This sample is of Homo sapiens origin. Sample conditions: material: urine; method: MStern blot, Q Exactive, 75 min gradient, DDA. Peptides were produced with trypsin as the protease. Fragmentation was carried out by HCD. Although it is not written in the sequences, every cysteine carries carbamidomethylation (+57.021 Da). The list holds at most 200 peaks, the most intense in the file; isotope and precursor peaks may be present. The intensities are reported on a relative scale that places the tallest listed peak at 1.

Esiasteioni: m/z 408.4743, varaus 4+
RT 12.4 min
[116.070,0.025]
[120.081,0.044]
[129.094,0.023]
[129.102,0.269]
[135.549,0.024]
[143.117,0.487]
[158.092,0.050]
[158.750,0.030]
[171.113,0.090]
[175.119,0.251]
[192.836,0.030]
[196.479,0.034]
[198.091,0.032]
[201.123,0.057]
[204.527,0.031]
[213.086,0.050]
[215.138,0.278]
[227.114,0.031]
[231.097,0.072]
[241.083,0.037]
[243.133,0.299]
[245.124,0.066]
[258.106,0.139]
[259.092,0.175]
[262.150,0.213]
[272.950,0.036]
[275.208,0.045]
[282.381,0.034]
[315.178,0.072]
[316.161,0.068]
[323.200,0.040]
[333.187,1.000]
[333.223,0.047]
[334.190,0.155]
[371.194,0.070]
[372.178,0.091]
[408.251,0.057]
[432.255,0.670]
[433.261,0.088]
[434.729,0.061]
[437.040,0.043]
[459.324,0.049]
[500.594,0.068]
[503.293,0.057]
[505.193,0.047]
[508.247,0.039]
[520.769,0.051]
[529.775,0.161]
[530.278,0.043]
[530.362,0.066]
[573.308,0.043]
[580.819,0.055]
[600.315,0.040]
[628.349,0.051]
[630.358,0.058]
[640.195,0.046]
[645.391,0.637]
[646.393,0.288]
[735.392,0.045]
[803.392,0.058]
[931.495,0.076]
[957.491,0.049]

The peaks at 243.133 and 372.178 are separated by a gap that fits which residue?
Taking the difference yields 129.045, in agreement with glutamate (E), residue mass 129.043.

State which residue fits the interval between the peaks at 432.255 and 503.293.
The observed gap, 71.038, agrees with the residue mass of alanine (A), 71.037.

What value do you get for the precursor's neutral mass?
From (m/z − 1.00728) × 4 we get 1629.868 Da.

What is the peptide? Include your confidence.
#1 IEEVTKKGNEAVASR [99%]

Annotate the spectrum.
143.117 -> internal AV-CO, 158.092 -> y1-NH3, 171.113 -> internal AV, 175.119 -> y1, 201.123 -> internal VT, 215.138 -> a2, 231.097 -> internal EE-CO, 241.083 -> internal EE-H2O, 243.133 -> b2, 245.124 -> y2-NH3, 259.092 -> internal EE, 262.150 -> y2, 315.178 -> y3-H2O, 316.161 -> y3-NH3, 333.187 -> y3, 334.190 -> y3 isotope, 371.194 -> internal EAVA, 372.178 -> b3, 432.255 -> y4, 433.261 -> y4 isotope, 503.293 -> y5, 580.819 -> y11++, 600.315 -> b11++, 630.358 -> y12++, 803.392 -> y8, 931.495 -> y9